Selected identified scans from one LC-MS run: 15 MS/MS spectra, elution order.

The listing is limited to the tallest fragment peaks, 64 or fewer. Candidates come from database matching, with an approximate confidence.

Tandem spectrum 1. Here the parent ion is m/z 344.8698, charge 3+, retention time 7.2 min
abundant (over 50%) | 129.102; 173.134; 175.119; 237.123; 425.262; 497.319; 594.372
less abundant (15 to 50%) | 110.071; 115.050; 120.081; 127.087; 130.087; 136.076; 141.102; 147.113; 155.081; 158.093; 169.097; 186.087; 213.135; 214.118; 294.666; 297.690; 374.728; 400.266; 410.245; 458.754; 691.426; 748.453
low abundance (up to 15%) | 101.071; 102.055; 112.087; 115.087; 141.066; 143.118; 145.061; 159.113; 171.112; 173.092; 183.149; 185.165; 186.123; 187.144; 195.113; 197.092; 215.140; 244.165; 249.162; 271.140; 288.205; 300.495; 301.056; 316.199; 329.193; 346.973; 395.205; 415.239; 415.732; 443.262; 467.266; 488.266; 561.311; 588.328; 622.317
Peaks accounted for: 175.119 (y1 +R) | 400.266 (y3 +PK) | 497.319 (y4 +P) | 249.162 (y4^2+) | 594.372 (y5 +P) | 297.690 (y5^2+) | 691.426 (y6 +P) | 748.453 (y7 +G) | 374.728 (y7^2+) | 410.245 (y8^2+ +A) | 467.266 (y9^2+ +N) | 214.118 (b2 +VN) | 158.093 (y1-NH3) | 458.754 (y9-NH3^2+) | 197.092 (b2-NH3) | 186.123 (a2) | 112.087 (imm(R-NH3))
ID: VNAGPPPPKR
How sure: very high
Competing matches: none in contention
Modifications: none; Molecular formula: C46H77N15O12; Backbone bonds with an ion: 8 of 9; Precursor neutral mass: 1031.588 Da

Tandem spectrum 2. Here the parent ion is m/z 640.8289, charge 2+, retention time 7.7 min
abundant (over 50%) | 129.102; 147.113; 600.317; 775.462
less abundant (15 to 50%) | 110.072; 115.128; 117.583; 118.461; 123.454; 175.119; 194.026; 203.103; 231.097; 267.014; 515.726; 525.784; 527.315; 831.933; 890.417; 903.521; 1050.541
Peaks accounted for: 147.113 (y1 +K) | 775.462 (y6) | 903.521 (y7 +Q) | 1050.541 (y8 +M(+15.99)) | 525.784 (y8^2+) | 231.097 (b2 +TE) | 129.102 (y1-H2O) | 203.103 (a2)
ID: TEM(+15.99)QSSK(+114.04)LVK
How sure: high
Competing matches: none in contention
Modifications: oxidation on M3 and a diglycine remnant of ubiquitin on K7; Molecular formula: C52H93N15O20S; Backbone bonds with an ion: 4 of 9; Precursor neutral mass: 1279.643 Da

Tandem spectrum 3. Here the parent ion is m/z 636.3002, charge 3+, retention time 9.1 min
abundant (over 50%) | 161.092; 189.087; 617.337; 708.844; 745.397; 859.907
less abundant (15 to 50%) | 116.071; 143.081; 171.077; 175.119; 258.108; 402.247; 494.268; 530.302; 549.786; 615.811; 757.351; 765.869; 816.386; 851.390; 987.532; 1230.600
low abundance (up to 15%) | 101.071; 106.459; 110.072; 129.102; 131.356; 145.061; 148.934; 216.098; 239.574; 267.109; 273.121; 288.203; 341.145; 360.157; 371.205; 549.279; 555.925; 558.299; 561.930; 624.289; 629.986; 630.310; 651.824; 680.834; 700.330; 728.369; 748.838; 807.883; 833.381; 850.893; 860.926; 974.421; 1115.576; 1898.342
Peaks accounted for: 175.119 (y1 +R) | 288.203 (y2 +L) | 402.247 (y3 +N) | 530.302 (y4 +Q) | 617.337 (y5 +S) | 745.397 (y6 +Q) | 987.532 (y7 +K(+114.04)) | 494.268 (y7^2+) | 1115.576 (y8 +Q) | 558.299 (y8^2+) | 615.811 (y9^2+ +D) | 708.844 (y11^2+ +GE) | 765.869 (y12^2+ +N) | 816.386 (y13^2+ +T) | 859.907 (y14^2+ +S) | 189.087 (b2 +TS) | 728.369 (y6-NH3) | 549.786 (y8-NH3^2+) | 700.330 (y11-NH3^2+) | 757.351 (y12-NH3^2+) | 807.883 (y13-NH3^2+) | 850.893 (y14-H2O^2+) | 851.390 (y14-NH3^2+) | 171.077 (b2-H2O) | 258.108 (b3-H2O) | 161.092 (a2) | 216.098 (int(TN)) | 273.121 (int(TNG)) | 371.205 (int(QK(+114.04))) | 101.071 (imm(Q))
ID: TSSTNGEDQK(+114.04)QSQNLR
How sure: very high
Competing matches: none in contention
Modifications: a diglycine remnant of ubiquitin on K10; Molecular formula: C73H123N27O33; Backbone bonds with an ion: 13 of 15; Taxon: Arabidopsis thaliana; Precursor neutral mass: 1905.879 Da

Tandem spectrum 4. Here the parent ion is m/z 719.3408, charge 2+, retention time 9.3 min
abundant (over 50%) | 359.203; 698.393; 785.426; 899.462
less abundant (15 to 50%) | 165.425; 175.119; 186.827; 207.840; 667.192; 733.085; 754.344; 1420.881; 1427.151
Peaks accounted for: 175.119 (y1 +R) | 359.203 (y3 +PS) | 698.393 (y5 +PK(+114.04)) | 785.426 (y6 +S) | 899.462 (y7 +N)
ID: GGSSSYNSPK(+114.04)PSR
How sure: high
Competing matches: none in contention
Modifications: a diglycine remnant of ubiquitin on K10; Molecular formula: C58H92N20O23; Backbone bonds with an ion: 5 of 12; Precursor neutral mass: 1436.667 Da

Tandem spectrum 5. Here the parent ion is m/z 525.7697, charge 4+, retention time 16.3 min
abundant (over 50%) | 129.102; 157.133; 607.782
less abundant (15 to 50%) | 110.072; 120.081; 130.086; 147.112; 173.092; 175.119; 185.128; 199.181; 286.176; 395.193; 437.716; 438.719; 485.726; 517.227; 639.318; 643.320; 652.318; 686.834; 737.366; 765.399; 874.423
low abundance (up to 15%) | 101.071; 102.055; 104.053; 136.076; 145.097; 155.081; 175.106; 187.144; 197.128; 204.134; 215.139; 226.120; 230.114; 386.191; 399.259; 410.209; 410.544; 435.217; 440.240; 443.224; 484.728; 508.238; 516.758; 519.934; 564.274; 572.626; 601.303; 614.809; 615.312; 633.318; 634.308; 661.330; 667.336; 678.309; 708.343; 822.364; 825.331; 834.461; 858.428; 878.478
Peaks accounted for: 147.112 (y1 +K) | 204.134 (y2 +G) | 435.217 (y5 +SGS) | 678.309 (y7 +NE) | 874.423 (y9 +PV) | 437.716 (y9^2+) | 614.809 (y12^2+ +PEK) | 410.209 (y12^3+) | 643.320 (y13^2+ +G) | 686.834 (y14^2+ +S) | 737.366 (y15^2+ +T) | 858.428 (y16^2+ +K(+114.04)) | 572.626 (y16^3+) | 639.318 (y18^3+ +AE) | 185.128 (b2 +AI) | 129.102 (y1-H2O) | 130.086 (y1-NH3) | 634.308 (y13-H2O^2+) | 157.133 (a2) | 443.224 (int(AEK(+114.04))) | 102.055 (imm(E)) | 410.544 (y12^3+ isotope) | 615.312 (y12^2+ isotope)
ID: AIAEK(+114.04)TSGPEKPVNESGSGK
How sure: very high
Competing matches: none in contention
Modifications: a diglycine remnant of ubiquitin on K5; Molecular formula: C87H146N26O34; Backbone bonds with an ion: 11 of 19; Precursor neutral mass: 2099.050 Da

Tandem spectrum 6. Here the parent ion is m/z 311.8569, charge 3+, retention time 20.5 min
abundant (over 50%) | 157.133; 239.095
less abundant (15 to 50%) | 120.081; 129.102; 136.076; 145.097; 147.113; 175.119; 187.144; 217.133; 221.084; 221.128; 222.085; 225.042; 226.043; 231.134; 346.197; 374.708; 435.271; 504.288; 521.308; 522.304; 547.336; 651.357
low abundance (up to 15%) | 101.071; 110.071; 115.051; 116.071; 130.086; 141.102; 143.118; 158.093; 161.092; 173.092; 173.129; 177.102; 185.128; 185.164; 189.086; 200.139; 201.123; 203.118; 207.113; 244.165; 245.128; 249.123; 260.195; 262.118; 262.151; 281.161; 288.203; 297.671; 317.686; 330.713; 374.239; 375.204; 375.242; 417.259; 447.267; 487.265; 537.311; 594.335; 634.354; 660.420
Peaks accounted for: 147.113 (y1 +K) | 244.165 (y2 +P) | 547.336 (y4 +FR) | 660.420 (y5 +L) | 330.713 (y5^2+) | 173.092 (b2 +TA) | 129.102 (y1-H2O) | 130.086 (y1-NH3) | 145.097 (a2) | 120.081 (imm(F))
ID: TATLFRPK
How sure: high
Competing matches: none in contention
Modifications: none; Molecular formula: C43H72N12O11; Backbone bonds with an ion: 5 of 7; Precursor neutral mass: 932.549 Da

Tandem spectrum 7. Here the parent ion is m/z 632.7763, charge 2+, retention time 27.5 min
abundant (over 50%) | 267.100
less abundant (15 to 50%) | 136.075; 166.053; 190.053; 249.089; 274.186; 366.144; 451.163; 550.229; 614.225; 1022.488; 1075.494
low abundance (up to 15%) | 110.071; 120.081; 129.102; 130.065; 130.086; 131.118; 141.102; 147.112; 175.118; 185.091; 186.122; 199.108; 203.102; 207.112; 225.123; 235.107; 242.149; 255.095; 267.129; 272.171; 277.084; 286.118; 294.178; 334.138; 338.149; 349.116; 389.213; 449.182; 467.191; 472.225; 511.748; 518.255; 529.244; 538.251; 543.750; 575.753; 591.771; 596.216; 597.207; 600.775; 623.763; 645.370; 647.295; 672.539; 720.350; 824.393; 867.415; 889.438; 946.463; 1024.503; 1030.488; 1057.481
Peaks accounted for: 175.118 (y1 +R) | 274.186 (y2 +V) | 389.213 (y3 +D) | 518.255 (y4 +E) | 647.295 (y5 +E) | 889.438 (y6 +K(+114.04)) | 946.463 (y7 +G) | 1075.494 (y8 +E) | 538.251 (y8^2+) | 190.053 (b1 +(+42.01)-M(+15.99)) | 1057.481 (y8-H2O) | 529.244 (y8-H2O^2+) | 255.095 (b2-CH4SO) | 600.775 (p-CH4SO^2+) | 623.763 (p-H2O^2+)
ID: (+42.01)-M(+15.99)EGK(+114.04)EEDVR
How sure: very high
Competing matches: none in contention
Modifications: acetylation on the N-terminus, oxidation on M1 and a diglycine remnant of ubiquitin on K4; Molecular formula: C49H81N15O22S; Backbone bonds with an ion: 8 of 8; Precursor neutral mass: 1263.538 Da

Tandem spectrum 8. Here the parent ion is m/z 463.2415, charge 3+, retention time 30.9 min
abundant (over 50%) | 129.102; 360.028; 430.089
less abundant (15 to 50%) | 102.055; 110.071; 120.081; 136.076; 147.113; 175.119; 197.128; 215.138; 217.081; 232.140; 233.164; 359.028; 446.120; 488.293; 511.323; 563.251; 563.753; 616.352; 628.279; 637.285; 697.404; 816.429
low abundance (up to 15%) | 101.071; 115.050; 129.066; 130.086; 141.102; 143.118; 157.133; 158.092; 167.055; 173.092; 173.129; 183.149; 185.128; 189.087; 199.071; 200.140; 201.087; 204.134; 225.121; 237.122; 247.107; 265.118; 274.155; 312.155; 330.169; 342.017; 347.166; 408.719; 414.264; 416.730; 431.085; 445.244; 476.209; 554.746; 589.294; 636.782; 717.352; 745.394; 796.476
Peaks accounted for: 175.119 (y1 +R) | 488.293 (y3 +AK(+114.04)) | 616.352 (y4 +Q) | 745.394 (y5 +E) | 816.429 (y6 +A) | 408.719 (y6^2+) | 330.169 (b3 +ELS) | 158.092 (y1-NH3) | 225.121 (b2-H2O) | 312.155 (b3-H2O) | 102.055 (a1) | 215.138 (a2) | 101.071 (imm(Q))
ID: ELSEIAEQAK(+114.04)R
How sure: high
Competing matches: none in contention
Modifications: a diglycine remnant of ubiquitin on K10; Molecular formula: C57H98N18O22; Backbone bonds with an ion: 6 of 10; Precursor neutral mass: 1386.703 Da

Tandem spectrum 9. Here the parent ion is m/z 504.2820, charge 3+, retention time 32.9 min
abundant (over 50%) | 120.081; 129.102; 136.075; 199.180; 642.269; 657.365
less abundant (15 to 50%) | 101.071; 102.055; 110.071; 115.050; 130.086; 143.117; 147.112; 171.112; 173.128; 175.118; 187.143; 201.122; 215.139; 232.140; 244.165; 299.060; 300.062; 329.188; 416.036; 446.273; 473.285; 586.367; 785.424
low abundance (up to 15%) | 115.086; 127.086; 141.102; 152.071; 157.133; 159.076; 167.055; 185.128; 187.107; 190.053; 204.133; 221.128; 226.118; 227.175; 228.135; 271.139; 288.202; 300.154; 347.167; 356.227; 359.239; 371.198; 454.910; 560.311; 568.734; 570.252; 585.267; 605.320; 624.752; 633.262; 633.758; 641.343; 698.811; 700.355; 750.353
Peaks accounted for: 175.118 (y1 +R) | 288.202 (y2 +I) | 359.239 (y3 +A) | 446.273 (y4 +S) | 560.311 (y5 +N) | 657.365 (y6 +P) | 329.188 (y6^2+) | 785.424 (y7 +Q) | 171.112 (b2 +IG) | 605.320 (y10-H2O^2+) | 143.117 (a2) | 300.154 (int(GIE)) | 101.071 (imm(Q)) | 102.055 (imm(E))
ID: IGIEAK(+114.04)QPNSAIR
How sure: very high
Competing matches: none in contention
Modifications: a diglycine remnant of ubiquitin on K6; Molecular formula: C64H111N21O21; Backbone bonds with an ion: 8 of 12; Precursor neutral mass: 1509.824 Da

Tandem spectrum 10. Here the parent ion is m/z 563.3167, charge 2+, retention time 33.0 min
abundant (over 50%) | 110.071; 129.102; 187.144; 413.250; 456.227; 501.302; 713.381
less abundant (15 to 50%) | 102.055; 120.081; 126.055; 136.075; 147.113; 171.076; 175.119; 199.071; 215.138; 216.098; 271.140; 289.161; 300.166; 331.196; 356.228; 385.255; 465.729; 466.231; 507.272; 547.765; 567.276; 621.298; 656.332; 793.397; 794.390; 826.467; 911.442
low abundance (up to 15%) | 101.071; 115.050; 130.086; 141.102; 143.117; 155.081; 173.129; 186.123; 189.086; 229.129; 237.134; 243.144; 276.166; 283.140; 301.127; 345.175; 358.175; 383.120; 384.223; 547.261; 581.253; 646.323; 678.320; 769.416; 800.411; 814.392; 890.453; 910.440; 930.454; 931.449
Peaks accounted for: 147.113 (y1 +K) | 501.302 (y5) | 713.381 (y7 +PD) | 826.467 (y8 +I) | 300.166 (b2 +GK(+114.04)) | 413.250 (b3 +I) | 129.102 (y1-H2O) | 130.086 (y1-NH3) | 283.140 (b2-NH3) | 385.255 (a3) | 567.276 (int(PDPGSL))
ID: GK(+114.04)IPDPGSLK
How sure: high
Competing matches: none in contention
Modifications: a diglycine remnant of ubiquitin on K2; Molecular formula: C49H84N14O16; Backbone bonds with an ion: 4 of 9; Taxon: Arabidopsis thaliana; Precursor neutral mass: 1124.619 Da

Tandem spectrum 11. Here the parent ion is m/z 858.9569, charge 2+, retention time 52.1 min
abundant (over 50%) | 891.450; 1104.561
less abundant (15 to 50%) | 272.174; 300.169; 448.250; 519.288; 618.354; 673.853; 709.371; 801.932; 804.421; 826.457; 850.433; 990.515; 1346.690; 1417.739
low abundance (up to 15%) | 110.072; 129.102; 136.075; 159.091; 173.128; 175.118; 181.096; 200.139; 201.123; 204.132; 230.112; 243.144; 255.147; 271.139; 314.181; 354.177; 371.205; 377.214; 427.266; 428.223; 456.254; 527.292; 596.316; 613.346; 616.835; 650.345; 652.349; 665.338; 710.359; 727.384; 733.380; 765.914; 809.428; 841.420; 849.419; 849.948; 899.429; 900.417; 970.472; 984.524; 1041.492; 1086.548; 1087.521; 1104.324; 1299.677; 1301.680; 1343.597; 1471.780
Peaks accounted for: 175.118 (y1 +R) | 377.214 (y3 +TT) | 448.250 (y4 +A) | 519.288 (y5 +A) | 618.354 (y6 +V) | 733.380 (y7 +D) | 804.421 (y8 +A) | 891.450 (y9 +S) | 990.515 (y10 +V) | 1104.561 (y11 +N) | 1346.690 (y12 +K(+114.04)) | 673.853 (y12^2+) | 1417.739 (y13 +A) | 709.371 (y13^2+) | 765.914 (y14^2+ +L) | 300.169 (b2 +WL) | 371.205 (b3 +A) | 613.346 (b4 +K(+114.04)) | 727.384 (b5 +N) | 826.457 (b6 +V) | 984.524 (b8 +SA) | 1086.548 (y11-H2O) | 1087.521 (y11-NH3) | 665.338 (y12-NH3^2+) | 596.316 (b4-NH3) | 710.359 (b5-NH3) | 809.428 (b6-NH3) | 272.174 (a2) | 849.948 (p-H2O^2+) | 850.433 (p-NH3^2+) | 314.181 (int(AK(+114.04))) | 427.266 (int(LAK(+114.04))) | 428.223 (int(AK(+114.04)N)) | 456.254 (int(K(+114.04)NV)) | 527.292 (int(AK(+114.04)NV)) | 159.091 (imm(W))
ID: WLAK(+114.04)NVSADVAATTR
How sure: very high
Competing matches: none in contention
Modifications: a diglycine remnant of ubiquitin on K4; Molecular formula: C74H121N23O24; Backbone bonds with an ion: 13 of 14; Taxon: Arabidopsis thaliana; Precursor neutral mass: 1715.899 Da

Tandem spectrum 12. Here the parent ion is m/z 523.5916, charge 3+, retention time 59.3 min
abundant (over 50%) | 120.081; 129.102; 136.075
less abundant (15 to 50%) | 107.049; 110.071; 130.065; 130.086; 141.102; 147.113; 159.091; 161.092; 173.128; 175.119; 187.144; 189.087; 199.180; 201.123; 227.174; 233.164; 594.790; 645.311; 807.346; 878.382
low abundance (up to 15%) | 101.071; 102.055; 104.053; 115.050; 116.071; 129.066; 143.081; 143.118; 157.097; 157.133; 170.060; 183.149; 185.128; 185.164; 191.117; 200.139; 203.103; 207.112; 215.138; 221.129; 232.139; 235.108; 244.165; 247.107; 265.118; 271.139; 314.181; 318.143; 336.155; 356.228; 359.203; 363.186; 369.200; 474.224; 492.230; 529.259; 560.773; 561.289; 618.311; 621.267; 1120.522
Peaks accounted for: 147.113 (y1 +K) | 363.186 (y3 +SE) | 492.230 (y4 +E) | 621.267 (y5 +E) | 807.346 (y6 +W) | 878.382 (y7 +A) | 1120.522 (y8 +K(+114.04)) | 560.773 (y8^2+) | 189.087 (b2 +TS) | 336.155 (b3 +F) | 129.102 (y1-H2O) | 130.086 (y1-NH3) | 474.224 (y4-H2O) | 318.143 (b3-H2O) | 594.790 (b9-H2O^2+) | 161.092 (a2) | 102.055 (imm(E)) | 120.081 (imm(F)) | 159.091 (imm(W))
ID: TSFIK(+114.04)AWEESEK
How sure: very high
Competing matches: none in contention
Modifications: a diglycine remnant of ubiquitin on K5; Molecular formula: C70H105N17O24; Backbone bonds with an ion: 9 of 11; Taxon: Arabidopsis thaliana; Precursor neutral mass: 1567.753 Da

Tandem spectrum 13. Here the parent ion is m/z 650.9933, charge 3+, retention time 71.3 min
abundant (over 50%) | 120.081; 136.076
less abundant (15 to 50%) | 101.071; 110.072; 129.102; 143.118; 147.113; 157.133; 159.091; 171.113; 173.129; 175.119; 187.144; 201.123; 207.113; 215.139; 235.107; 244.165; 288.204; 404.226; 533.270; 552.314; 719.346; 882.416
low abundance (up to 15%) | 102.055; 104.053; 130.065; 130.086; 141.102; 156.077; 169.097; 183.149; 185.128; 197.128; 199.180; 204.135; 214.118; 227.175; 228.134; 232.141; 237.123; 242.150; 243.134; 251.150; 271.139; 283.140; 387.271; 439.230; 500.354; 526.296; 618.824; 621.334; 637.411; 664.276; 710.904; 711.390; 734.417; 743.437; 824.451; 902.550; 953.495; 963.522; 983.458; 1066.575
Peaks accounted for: 175.119 (y1 +R) | 404.226 (y4 +SAA) | 533.270 (y5 +E) | 719.346 (y6 +W) | 882.416 (y7 +Y) | 983.458 (y8 +T) | 171.113 (b2 +GL) | 228.134 (b3 +G) | 143.118 (a2) | 242.150 (int(LGA)) | 102.055 (imm(E)) | 136.076 (imm(Y)) | 159.091 (imm(W))
ID: GLGAGK(+114.04)AADLTYWESAAR
How sure: high
Competing matches: none in contention
Modifications: a diglycine remnant of ubiquitin on K6; Molecular formula: C85H131N25O28; Backbone bonds with an ion: 8 of 17; Precursor neutral mass: 1949.958 Da

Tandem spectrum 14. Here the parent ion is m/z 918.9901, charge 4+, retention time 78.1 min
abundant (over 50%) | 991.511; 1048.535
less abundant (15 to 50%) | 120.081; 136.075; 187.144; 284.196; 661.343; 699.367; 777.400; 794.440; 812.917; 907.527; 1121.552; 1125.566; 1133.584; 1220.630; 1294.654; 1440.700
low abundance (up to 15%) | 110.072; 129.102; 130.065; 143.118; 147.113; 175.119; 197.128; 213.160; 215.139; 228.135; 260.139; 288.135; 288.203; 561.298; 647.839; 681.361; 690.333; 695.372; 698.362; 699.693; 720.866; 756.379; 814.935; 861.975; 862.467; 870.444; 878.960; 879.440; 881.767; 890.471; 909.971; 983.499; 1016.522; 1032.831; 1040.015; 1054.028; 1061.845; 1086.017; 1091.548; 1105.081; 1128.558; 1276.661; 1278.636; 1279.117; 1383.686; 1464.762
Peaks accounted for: 175.119 (y1 +R) | 288.203 (y2 +L) | 561.298 (y5 +GSE) | 698.362 (y6 +H) | 814.935 (y14^2+) | 878.960 (y15^2+ +Q) | 991.511 (y17^2+ +PQ) | 661.343 (y17^3+) | 1048.535 (y18^2+ +N) | 699.367 (y18^3+) | 1105.081 (y19^2+ +I) | 1133.584 (y20^2+ +G) | 1383.686 (y25^2+) | 197.128 (b2 +VP) | 681.361 (b7) | 794.440 (b8 +I) | 907.527 (b9 +I) | 1294.654 (b13) | 1464.762 (b15 +IG) | 870.444 (y15-NH3^2+) | 1040.015 (y18-NH3^2+) | 1220.630 (b12-NH3) | 1276.661 (b13-H2O) | 187.144 (int(IT-CO)) | 215.139 (int(IT)) | 228.135 (int(IN)) | 284.196 (int(IGI)) | 110.072 (imm(H)) | 120.081 (imm(F))
ID: VPPQTSAIITNDGIGINPQQSAGNVFLK(+114.04)HGSELR
How sure: high
Competing matches: none in contention
Modifications: a diglycine remnant of ubiquitin on K28; Molecular formula: C159H258N48O52; Backbone bonds with an ion: 15 of 33; Taxon: Arabidopsis thaliana; Precursor neutral mass: 3671.931 Da

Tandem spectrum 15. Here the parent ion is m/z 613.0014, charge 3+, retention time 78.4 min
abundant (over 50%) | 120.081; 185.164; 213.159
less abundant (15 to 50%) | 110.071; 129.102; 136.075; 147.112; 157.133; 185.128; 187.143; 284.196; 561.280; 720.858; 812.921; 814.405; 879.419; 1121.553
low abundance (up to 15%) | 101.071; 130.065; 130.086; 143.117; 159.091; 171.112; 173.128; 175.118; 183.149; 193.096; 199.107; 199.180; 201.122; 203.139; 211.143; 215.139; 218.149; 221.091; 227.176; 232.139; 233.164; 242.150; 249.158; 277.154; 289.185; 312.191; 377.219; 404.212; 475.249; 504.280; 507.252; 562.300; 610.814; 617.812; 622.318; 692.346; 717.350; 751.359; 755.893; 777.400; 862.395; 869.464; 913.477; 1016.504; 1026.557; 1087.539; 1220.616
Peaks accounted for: 147.112 (y1 +K) | 218.149 (y2 +A) | 289.185 (y3 +A) | 404.212 (y4 +D) | 475.249 (y5 +A) | 622.318 (y6 +F) | 751.359 (y7 +E) | 879.419 (y8 +Q) | 1121.553 (y9 +K(+114.04)) | 561.280 (y9^2+) | 1220.616 (y10 +V) | 610.814 (y10^2+) | 692.346 (y11^2+ +Y) | 720.858 (y12^2+ +G) | 777.400 (y13^2+ +L) | 812.921 (y14^2+ +A) | 869.464 (y15^2+ +L) | 213.159 (b2 +VL) | 284.196 (b3 +A) | 129.102 (y1-H2O) | 130.086 (y1-NH3) | 201.122 (y2-NH3) | 862.395 (y8-NH3) | 185.164 (a2) | 143.117 (int(LG-CO)) | 157.133 (int(LA-CO)) | 171.112 (int(LG)) | 185.128 (int(LA)) | 193.096 (int(GY-CO)) | 221.091 (int(GY)) | 242.150 (int(ALG)) | 562.300 (int(GYVK(+114.04))) | 101.071 (imm(Q)) | 120.081 (imm(F)) | 136.075 (imm(Y))
ID: VLALGYVK(+114.04)QEFADAAK
How sure: very high
Competing matches: none in contention
Modifications: a diglycine remnant of ubiquitin on K8; Molecular formula: C84H133N21O25; Backbone bonds with an ion: 15 of 15; Taxon: Arabidopsis thaliana; Precursor neutral mass: 1835.982 Da

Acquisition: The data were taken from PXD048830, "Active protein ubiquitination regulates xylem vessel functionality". The sample material stems from Arabidopsis thaliana. Sample conditions: material: seedling; treatment: dexamethasone (DEX); dose: 10 uM; time: 6 h; medium: Murashige and Skoog medium; extract: ubiquitin remnant (K-ε-GG) peptide immunoprecipitation. Protease for the digest: trypsin. Data were collected with HCD fragmentation on Q Exactive Plus.